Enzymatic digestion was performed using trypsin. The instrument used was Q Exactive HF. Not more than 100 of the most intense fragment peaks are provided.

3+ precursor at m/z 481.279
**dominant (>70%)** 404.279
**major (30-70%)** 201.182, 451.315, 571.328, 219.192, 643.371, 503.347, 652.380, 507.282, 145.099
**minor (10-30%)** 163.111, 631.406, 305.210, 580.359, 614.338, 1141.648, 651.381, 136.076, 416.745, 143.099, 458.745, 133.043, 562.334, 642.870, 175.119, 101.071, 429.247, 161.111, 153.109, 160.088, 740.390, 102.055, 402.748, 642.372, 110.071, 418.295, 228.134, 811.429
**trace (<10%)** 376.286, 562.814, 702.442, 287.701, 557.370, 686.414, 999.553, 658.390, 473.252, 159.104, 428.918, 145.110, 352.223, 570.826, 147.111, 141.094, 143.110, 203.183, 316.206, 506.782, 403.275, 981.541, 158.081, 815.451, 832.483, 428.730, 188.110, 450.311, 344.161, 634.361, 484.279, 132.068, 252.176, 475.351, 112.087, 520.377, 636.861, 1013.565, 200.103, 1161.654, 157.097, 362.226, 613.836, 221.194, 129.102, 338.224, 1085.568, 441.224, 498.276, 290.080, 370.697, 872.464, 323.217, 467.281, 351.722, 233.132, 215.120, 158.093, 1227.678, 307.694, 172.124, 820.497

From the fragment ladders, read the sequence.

At charge 3+, a precursor m/z of 481.279 gives a neutral mass of 1440.815 Da.

The y series goes from the C-terminus, and its starting value is water plus a proton (19.018):
y1 451.315: +432.297 = K(+304.21)
y2 580.359: +129.044 = E
y3 740.390: +160.031 = C(+57.02)
y4 811.429: +71.039 = A
From the end of the y ladder to the whole peptide (MH+): 630.39 = unidentified residues

b ladder as read from the N-terminus, with a proton (1.007) as the base:
b1 404.279: +403.272 = V with the terminal +304.21
b2 503.347: +99.068 = V
b3 631.406: +128.059 = Q
b4 702.442: +71.036 = A
Gap between the last b ion and the whole peptide (MH+, less water): 721.37 = unidentified residues

Sequence matched: [+304.2054]-VVQAC[+57.0215]EK[+304.2054] (theoretical mass 1440.822 Da).

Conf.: 99%
Peak identities: 404.28 = b1, 451.32 = y1, 503.35 = b2, 631.41 = b3, 305.21 = tag ion, 580.36 = y2, 133.04 = C(cam) immonium, 101.07 = Q immonium, 740.39 = y3, 102.06 = E immonium, 811.43 = y4, 376.29 = a1, 702.44 = b4, 475.35 = a2, 370.70 = y3++